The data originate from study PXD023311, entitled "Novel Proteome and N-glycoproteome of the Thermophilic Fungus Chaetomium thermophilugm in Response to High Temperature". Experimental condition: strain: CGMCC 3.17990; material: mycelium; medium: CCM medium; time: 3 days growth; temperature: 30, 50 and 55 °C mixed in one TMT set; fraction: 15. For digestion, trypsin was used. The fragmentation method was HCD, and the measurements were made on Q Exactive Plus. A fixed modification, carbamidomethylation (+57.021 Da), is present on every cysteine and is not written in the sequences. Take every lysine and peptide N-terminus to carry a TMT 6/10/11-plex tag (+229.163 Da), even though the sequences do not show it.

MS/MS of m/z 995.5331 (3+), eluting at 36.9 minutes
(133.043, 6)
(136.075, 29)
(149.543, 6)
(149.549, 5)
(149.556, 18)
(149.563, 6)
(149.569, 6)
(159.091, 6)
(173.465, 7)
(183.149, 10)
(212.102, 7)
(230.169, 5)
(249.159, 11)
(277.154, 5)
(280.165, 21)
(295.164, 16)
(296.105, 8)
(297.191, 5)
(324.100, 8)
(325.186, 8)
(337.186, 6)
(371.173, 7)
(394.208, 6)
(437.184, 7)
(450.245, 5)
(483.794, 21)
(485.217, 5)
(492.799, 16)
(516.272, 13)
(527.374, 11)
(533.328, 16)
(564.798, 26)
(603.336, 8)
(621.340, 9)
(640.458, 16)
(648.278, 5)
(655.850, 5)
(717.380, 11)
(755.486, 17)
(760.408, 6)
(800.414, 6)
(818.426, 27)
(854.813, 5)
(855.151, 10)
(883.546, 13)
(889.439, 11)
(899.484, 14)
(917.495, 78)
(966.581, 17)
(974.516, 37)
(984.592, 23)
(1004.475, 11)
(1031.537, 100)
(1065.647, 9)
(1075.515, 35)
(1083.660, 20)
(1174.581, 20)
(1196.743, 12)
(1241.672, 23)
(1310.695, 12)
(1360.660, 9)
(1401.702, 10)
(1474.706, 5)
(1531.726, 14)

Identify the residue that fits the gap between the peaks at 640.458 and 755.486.
The separation is 115.028, consistent with aspartate (D) at residue mass 115.027.

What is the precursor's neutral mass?
Subtract 1.00728 from the m/z and multiply the result by 3: 2983.577 Da.

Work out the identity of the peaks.
ion	m/z
y9	1075.52
imm(Y)	136.08
b7	984.59
y10	1174.58
b8	1083.66
b5	755.49
b7-18	966.58
b4	640.46
y13	1531.73
b6	883.55
b9	1196.74
b3	527.37
y8	1004.48
b8-18	1065.65
y11	1360.66
y6	760.41
imm(W)	159.09
y12	1474.71
tag ion	230.17

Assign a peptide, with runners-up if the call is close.
ALLLDQTVISGIGNWVADETLYHAR
Probability correct: 90%

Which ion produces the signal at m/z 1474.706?
Identity of m/z 1474.706: y12 - the last 12 residues (NWVADETLYHAR), charge 1+.

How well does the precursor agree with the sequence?
The calculated value is m/z 995.5396, and the resulting error is -6.5 ppm.

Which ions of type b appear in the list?
b3, b4, b5, b6, b7, b8 and b9.